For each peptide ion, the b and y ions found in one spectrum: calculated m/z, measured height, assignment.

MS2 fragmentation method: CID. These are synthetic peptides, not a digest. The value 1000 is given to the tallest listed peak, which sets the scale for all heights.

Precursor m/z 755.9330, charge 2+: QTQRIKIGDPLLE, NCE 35
-----
261.145 ... 100 y2
471.281 ... 870 y4
514.273 ... 30 b4
520.796 ... 30 b9^2+
569.322 ... 40 b10^2+
577.351 ... 40 y10^2+
586.308 ... 20 y5
625.864 ... 70 b11^2+
627.357 ... 120 b5
641.380 ... 60 y11^2+
643.330 ... 80 y6
682.406 ... 370 b12^2+
691.904 ... 80 y12^2+
868.536 ... 230 b7
884.509 ... 40 y8
925.558 ... 50 b8
997.593 ... 50 y9
1040.585 ... 1000 b9
1153.694 ... 20 y10
1250.722 ... 30 b11
-----

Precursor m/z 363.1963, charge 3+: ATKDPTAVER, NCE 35
-----
173.092 ... 211 b2
175.119 ... 105 y1
202.119 ... 211 y3^2+
237.637 ... 421 y4^2+
304.162 ... 421 y2
307.661 ... 1000 b6^2+
336.687 ... 158 y6^2+
343.179 ... 474 b7^2+
392.714 ... 158 b8^2+
394.201 ... 53 y7^2+
403.230 ... 631 y3
416.214 ... 53 b4
457.235 ... 105 b9^2+
458.248 ... 895 y8^2+
474.267 ... 947 y4
508.772 ... 316 y9^2+
513.267 ... 263 b5
614.314 ... 158 b6
685.352 ... 105 b7
-----

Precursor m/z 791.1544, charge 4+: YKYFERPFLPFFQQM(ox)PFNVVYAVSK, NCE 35
-----
404.250 ... 20 y4
562.311 ... 210 y10^2+
567.314 ... 50 y5
588.636 ... 60 b13^3+
622.827 ... 70 b9^2+
631.323 ... 140 b14^3+
635.829 ... 90 y11^2+
666.382 ... 100 y6
671.353 ... 30 b10^2+
680.334 ... 1000 b15^3+
699.858 ... 70 y12^2+
712.685 ... 30 b16^3+
731.340 ... 20 b5
744.887 ... 140 b11^2+
761.708 ... 130 b17^3+
763.887 ... 60 y13^2+
765.451 ... 60 y7
818.422 ... 150 b12^2+
832.745 ... 260 b19^3+
865.768 ... 50 b20^3+
879.493 ... 150 y8
882.451 ... 180 b13^2+
887.441 ... 10 b6
910.956 ... 10 y15^2+
920.122 ... 50 b21^3+
943.801 ... 120 b22^3+
946.480 ... 240 b14^2+
959.482 ... 20 y16^2+
976.824 ... 90 b23^3+
1000.182 ... 30 y24^3+
1005.835 ... 10 b24^3+
1019.998 ... 330 b15^2+
1026.562 ... 10 y9
1123.615 ... 400 y10
1142.058 ... 20 b17^2+
1199.080 ... 20 b18^2+
1248.614 ... 20 b19^2+
1270.650 ... 30 y11
-----

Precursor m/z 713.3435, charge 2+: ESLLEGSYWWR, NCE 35
-----
330.166 ... 70 b3
361.198 ... 210 y2
443.250 ... 80 b4
547.278 ... 260 y3
548.764 ... 70 y8^2+
572.293 ... 150 b5
605.306 ... 110 y9^2+
629.314 ... 30 b6
710.341 ... 20 y4
797.373 ... 130 y5
854.394 ... 1000 y6
879.409 ... 60 b8
983.437 ... 620 y7
1065.489 ... 80 b9
1096.521 ... 170 y8
1209.605 ... 20 y9
1251.568 ... 40 b10
-----

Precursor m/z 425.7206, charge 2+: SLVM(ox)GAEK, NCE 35
-----
147.113 ... 20 y1
201.123 ... 300 b2
202.611 ... 20 y4^2+
276.155 ... 30 y2
300.192 ... 60 b3
325.663 ... 230 y6^2+
382.205 ... 90 y7^2+
404.214 ... 130 y4
447.227 ... 40 b4
551.249 ... 240 y5
575.286 ... 20 b6
650.318 ... 1000 y6
704.328 ... 50 b7
-----

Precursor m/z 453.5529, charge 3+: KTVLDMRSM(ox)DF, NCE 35
-----
166.086 ... 130 y1
281.113 ... 80 y2
401.665 ... 70 y6^2+
422.739 ... 60 b7^2+
442.302 ... 70 b4
466.255 ... 20 b8^2+
515.181 ... 20 y4
515.720 ... 20 y8^2+
539.773 ... 220 b9^2+
557.329 ... 70 b5
565.254 ... 10 y9^2+
597.286 ... 1000 b10^2+
615.778 ... 20 y10^2+
671.282 ... 10 y5
-----

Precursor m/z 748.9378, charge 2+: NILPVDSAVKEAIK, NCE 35
-----
228.134 ... 60 b2
331.234 ... 20 y3
341.218 ... 180 b3
460.277 ... 30 y4
530.306 ... 20 y10^2+
537.340 ... 10 b5
578.832 ... 740 y11^2+
583.824 ... 10 b11^2+
588.372 ... 30 y5
619.343 ... 20 b12^2+
635.374 ... 680 y12^2+
652.366 ... 30 b6
675.885 ... 40 b13^2+
687.440 ... 40 y6
691.916 ... 100 y13^2+
739.398 ... 180 b7
758.477 ... 10 y7
810.436 ... 20 b8
845.509 ... 150 y8
909.504 ... 20 b9
960.536 ... 80 y9
1059.604 ... 30 y10
1156.657 ... 1000 y11
1166.642 ... 20 b11
1237.679 ... 30 b12
1269.741 ... 90 y12
1350.763 ... 40 b13
-----

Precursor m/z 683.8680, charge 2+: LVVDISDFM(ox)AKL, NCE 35
-----
213.160 ... 110 b2
260.197 ... 80 y2
312.228 ... 140 b3
331.234 ... 80 y3
414.202 ... 40 y7^2+
427.255 ... 230 b4
470.744 ... 60 y8^2+
478.269 ... 160 y4
528.258 ... 40 y9^2+
540.339 ... 650 b5
577.792 ... 290 y10^2+
618.321 ... 810 b11^2+
625.338 ... 830 y5
627.371 ... 320 b6
740.365 ... 280 y6
742.398 ... 130 b7
827.397 ... 1000 y7
889.467 ... 140 b8
940.481 ... 220 y8
1036.502 ... 250 b9
1055.508 ... 480 y9
1107.539 ... 570 b10
1154.576 ... 730 y10
1235.634 ... 60 b11
1253.645 ... 20 y11
-----

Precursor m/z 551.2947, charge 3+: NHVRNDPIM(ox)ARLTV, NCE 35
-----
219.134 ... 20 y2
252.109 ... 160 b2
254.143 ... 20 b4^2+
332.218 ... 10 y3
351.178 ... 250 b3
353.699 ... 20 y6^2+
368.678 ... 1000 b6^2+
410.241 ... 10 y7^2+
417.204 ... 180 b7^2+
458.768 ... 240 y8^2+
473.746 ... 120 b8^2+
488.319 ... 50 y4
507.279 ... 100 b4
516.281 ... 120 y9^2+
559.356 ... 80 y5
573.303 ... 10 y10^2+
621.322 ... 10 b5
651.353 ... 120 y11^2+
660.833 ... 40 b11^2+
700.888 ... 720 y12^2+
706.392 ... 360 y6
717.375 ... 50 b12^2+
736.349 ... 120 b6
767.899 ... 70 b13^2+
769.417 ... 20 y13^2+
819.476 ... 20 y7
833.401 ... 20 b7
916.528 ... 540 y8
946.485 ... 10 b8
-----

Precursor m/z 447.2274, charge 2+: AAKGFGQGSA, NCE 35
-----
143.081 ... 190 b2
177.087 ... 150 y2
234.108 ... 190 y3
271.176 ... 140 b3
328.198 ... 80 b4
362.167 ... 100 y4
376.190 ... 110 y8^2+
402.704 ... 1000 b9^2+
411.709 ... 210 y9^2+
419.188 ... 810 y5
475.266 ... 910 b5
532.288 ... 210 b6
566.257 ... 30 y6
623.278 ... 590 y7
660.346 ... 500 b7
717.368 ... 290 b8
751.373 ... 950 y8
804.400 ... 50 b9
822.410 ... 30 y9
-----

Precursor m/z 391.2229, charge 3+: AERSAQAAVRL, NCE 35
-----
132.102 ... 60 y1
201.087 ... 70 b2
222.614 ... 10 b4^2+
229.658 ... 90 y4^2+
258.132 ... 100 b5^2+
265.176 ... 130 y5^2+
288.203 ... 150 y2
322.162 ... 380 b6^2+
329.206 ... 100 y6^2+
357.188 ... 400 b3
364.724 ... 40 y7^2+
387.271 ... 90 y3
408.240 ... 10 y8^2+
442.733 ... 60 b9^2+
444.220 ... 50 b4
458.309 ... 760 y4
486.291 ... 230 y9^2+
515.257 ... 220 b5
520.783 ... 270 b10^2+
529.346 ... 1000 y5
550.812 ... 110 y10^2+
643.316 ... 180 b6
657.404 ... 30 y6
714.353 ... 70 b7
-----

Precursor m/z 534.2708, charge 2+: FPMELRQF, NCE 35
-----
245.128 ... 80 b2
376.169 ... 30 b3
412.210 ... 80 y6^2+
450.246 ... 90 y3
451.731 ... 100 b7^2+
460.737 ... 1000 y7^2+
505.212 ... 80 b4
563.330 ... 170 y4
618.296 ... 20 b5
692.373 ... 200 y5
774.397 ... 40 b6
823.413 ... 360 y6
902.455 ... 20 b7
920.466 ... 70 y7
-----